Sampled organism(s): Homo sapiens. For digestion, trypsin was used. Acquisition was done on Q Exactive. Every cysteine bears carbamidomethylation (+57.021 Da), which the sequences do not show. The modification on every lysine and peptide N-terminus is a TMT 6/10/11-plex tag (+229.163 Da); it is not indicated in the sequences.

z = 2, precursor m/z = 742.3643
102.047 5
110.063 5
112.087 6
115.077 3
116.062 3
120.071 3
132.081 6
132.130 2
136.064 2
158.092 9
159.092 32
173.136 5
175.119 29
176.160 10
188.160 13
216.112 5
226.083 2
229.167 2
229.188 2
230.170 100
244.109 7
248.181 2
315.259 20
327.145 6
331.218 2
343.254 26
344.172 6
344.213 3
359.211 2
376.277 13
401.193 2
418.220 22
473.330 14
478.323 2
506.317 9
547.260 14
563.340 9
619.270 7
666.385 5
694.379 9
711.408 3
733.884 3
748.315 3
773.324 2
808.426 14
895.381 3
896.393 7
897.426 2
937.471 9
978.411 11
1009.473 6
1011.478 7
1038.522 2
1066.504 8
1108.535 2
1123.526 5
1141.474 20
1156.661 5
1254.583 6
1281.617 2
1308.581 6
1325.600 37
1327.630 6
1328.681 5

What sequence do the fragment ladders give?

The neutral mass is 1482.714 Da for the 2+ precursor at m/z 742.3643.

y ladder as read from the C-terminus, with water plus a proton (19.018) as the base:
y1 175.119: +156.101 = R
y3 418.220: +243.101 = a mass that would fit D + Q, or E + N, or G + W
y4 547.260: +129.040 = E
y? 978.411: +431.151 = a gap, not read here
y? 1141.474: +163.063 = Y
From the last y ion to the whole peptide (MH+): 342.25 = L/I with the terminal +229.16

b ladder (N-terminus first), start = proton (1.007):
b1 343.254: +342.247 = L/I with the terminal +229.16
b2 506.317: +163.063 = Y
b3 563.340: +57.023 = G
b4 694.379: +131.039 = M
b5 808.426: +114.047 = N
b6 937.471: +129.045 = E
b7 1066.504: +129.033 = E
b8 1123.526: +57.022 = G
From the end of the b ladder to the whole peptide (MH+, less water): 342.18 = a mass that would fit R + W

b 1123.526 plus y 175.119 differs from the neutral mass plus two protons by 186.08 = W

The peptide that matches is LYGMNEEGWR, with a calculated mass of 1482.713 Da. Caveat: nothing in these steps tells L from I.

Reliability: very strong
What each peak is: 230.17 = tag ion | 159.09 = imm. W | 175.12 = y1 | 343.25 = b1 | 418.22 = y3 | 315.26 = a1 | 1141.47 = y9 | 547.26 = y4 | 808.43 = b5 | 978.41 = y8 | 563.34 = b3 | 937.47 = b6 | 158.09 = y1-NH3 | 506.32 = b2 | 694.38 = b4 | 1066.50 = b7 | 244.11 = int(GW) | 112.09 = imm. R-NH3 | 344.17 = y2-NH3 | 216.11 = int(GW-CO) | 1123.53 = b8 | 666.39 = a4 | 773.32 = y6-NH3 | 478.32 = a2 | 401.19 = y3-NH3